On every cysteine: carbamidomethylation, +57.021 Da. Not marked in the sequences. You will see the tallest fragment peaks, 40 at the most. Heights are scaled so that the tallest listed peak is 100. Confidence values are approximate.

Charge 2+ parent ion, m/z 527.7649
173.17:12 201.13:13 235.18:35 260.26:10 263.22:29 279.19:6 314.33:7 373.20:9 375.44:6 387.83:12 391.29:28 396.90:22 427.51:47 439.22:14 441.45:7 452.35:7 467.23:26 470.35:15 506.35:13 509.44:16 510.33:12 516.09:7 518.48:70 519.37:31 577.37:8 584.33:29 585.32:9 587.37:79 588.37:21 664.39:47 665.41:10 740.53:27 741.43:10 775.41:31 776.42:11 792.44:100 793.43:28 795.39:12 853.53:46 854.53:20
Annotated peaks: 792.44 (y7); 518.48 (prec-18(2+)); 664.39 (y6); 235.18 (a2); 775.41 (y7-17); 263.22 (b2); 391.29 (b3); 793.43 (y7 isotope); 396.90 (y7(2+)); 506.35 (y4); 795.39 (b7); 776.42 (y7-17 isotope); 665.41 (y6 isotope); 260.26 (y2); 373.20 (b3-18); 577.37 (y5); 375.44 (y3)
Top hit: YVQSAMDLK (very high, 99%)
Modifications: none
Formula: C46H75N11O15S
Theoretical neutral mass: 1053.5165 Da
Precursor mass error: -1.2 ppm
Cleavages seen: 6 of 8
Order not shown by the fragments: Y1-V2, L8-K9

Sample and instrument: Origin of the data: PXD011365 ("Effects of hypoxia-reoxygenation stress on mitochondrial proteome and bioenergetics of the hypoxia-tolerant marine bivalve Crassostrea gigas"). Organism: Magallana gigas. Recorded for this sample: material: gill mitochondria; extract: phosphoprotein-enriched mitochondrial proteins. The digestion used trypsin. Low-resolution MS/MS; allow 0.5 m/z on fragment masses.